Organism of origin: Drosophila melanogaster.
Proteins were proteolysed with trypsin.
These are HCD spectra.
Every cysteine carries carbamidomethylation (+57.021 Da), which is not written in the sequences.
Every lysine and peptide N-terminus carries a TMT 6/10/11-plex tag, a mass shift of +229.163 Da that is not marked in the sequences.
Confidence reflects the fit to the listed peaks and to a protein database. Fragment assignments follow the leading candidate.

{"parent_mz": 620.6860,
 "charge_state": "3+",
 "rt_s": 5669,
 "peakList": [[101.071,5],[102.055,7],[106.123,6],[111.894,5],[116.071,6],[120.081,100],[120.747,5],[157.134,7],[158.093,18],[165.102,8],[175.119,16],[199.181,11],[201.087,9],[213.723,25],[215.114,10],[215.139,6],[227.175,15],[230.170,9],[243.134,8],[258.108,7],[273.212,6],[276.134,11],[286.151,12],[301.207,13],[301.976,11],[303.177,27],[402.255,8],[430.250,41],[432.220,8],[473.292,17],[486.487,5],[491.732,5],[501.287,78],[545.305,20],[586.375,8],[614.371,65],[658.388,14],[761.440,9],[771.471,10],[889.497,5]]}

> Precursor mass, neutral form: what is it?
1859.036 Da, calculated as (m/z − 1.00728) × 3.

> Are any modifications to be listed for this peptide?
No, none to report.

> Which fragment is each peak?
175.12 y1 +R, 303.18 y3 +AG, 432.22 y4 +E, 545.31 y5 +L, 658.39 y6 +I, 771.47 y7 +L, 301.21 b1 +A, 430.25 b2 +E, 501.29 b3 +A, 614.37 b4 +I, 761.44 b5 +F, 889.50 b6 +Q, 158.09 y1-NH3, 215.11 y2-NH3, 286.15 y3-NH3, 273.21 a1, 402.26 a2, 473.29 a3, 586.38 a4, 199.18 internal LI-CO, 201.09 internal EA, 215.14 internal LE-CO, 227.18 internal LI, 243.13 internal LE, 258.11 internal QE, 276.13 internal FQ, 101.07 imm Q, 102.06 imm E, 120.08 imm F, 230.17 intact tag

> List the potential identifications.
AEAIFQEALILEAGR
Reliability: near certain, 99%
Not ruled out: none

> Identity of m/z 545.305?
m/z 545.305: y5, the last 5 residues (LEAGR), charge 1+.

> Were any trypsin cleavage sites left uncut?
Zero.

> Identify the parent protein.
Dipeptidase B, isoform A (Dip-B, Q9VFQ9), residues 157 to 171.

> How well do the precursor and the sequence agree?
The mass error is +0.3 ppm, as the calculated m/z is 620.6858.